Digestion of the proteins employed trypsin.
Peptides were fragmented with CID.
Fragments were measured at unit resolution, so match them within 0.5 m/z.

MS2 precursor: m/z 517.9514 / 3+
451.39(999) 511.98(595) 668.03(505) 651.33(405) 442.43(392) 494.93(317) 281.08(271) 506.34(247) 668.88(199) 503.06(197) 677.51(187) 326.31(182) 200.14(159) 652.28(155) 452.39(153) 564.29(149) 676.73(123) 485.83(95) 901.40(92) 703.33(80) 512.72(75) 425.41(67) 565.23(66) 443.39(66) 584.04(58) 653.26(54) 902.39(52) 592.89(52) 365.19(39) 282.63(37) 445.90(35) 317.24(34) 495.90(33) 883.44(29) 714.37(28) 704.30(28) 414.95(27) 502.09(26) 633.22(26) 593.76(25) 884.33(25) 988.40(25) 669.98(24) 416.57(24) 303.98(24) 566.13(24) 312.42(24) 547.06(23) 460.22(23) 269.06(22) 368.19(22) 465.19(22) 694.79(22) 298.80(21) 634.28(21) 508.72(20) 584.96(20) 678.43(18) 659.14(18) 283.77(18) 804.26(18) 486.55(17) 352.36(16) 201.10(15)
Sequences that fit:
- AKPAPVSPTNEELAK - confident
Molecular formula: C68H114N18O23
Matched intensity: 67%
Cleavages seen: 8 of 14
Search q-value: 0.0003
Stretches of unproven order: A1-K2, P3-A4, P8-T9, N10-E11, E12-L13, A14-K15
Annotated peaks:
451.39(999) [y8 2+] 511.98(595) [p-H2O 3+] 668.03(505) [b13 2+] 651.33(405) [b7] 442.43(392) [y8-H2O 2+] 494.93(317) [y9 2+] 281.08(271) [none] 506.34(247) [none] 668.88(199) [none] 503.06(197) [none] 677.51(187) [none] 326.31(182) [b7 2+] 200.14(159) [b2] 652.28(155) [b7 iso1] 452.39(153) [none] 564.29(149) [b6] 676.73(123) [y13 2+] 485.83(95) [y9-H2O 2+] 901.40(92) [y8] 703.33(80) [none] 512.72(75) [none] 425.41(67) [b9 2+] 565.23(66) [b6 iso1] 443.39(66) [none] 584.04(58) [none] 653.26(54) [none] 902.39(52) [y8 iso1] 592.89(52) [y11 2+] 365.19(39) [none] 282.63(37) [b6 2+] 445.90(35) [none] 317.24(34) [none] 495.90(33) [none] 883.44(29) [y8-H2O] 714.37(28) [none] 704.30(28) [none] 414.95(27) [none] 502.09(26) [none] 633.22(26) [none] 593.76(25) [none] 884.33(25) [none] 988.40(25) [y9] 669.98(24) [none] 416.57(24) [none] 303.98(24) [none] 566.13(24) [none] 312.42(24) [none] 547.06(23) [none] 460.22(23) [y4] 269.06(22) [a3] 368.19(22) [b4] 465.19(22) [b5] 694.79(22) [none] 298.80(21) [none] 634.28(21) [none] 508.72(20) [none] 584.96(20) [none] 678.43(18) [none] 659.14(18) [none] 283.77(18) [none] 804.26(18) [none] 486.55(17) [none] 352.36(16) [none] 201.10(15) [none]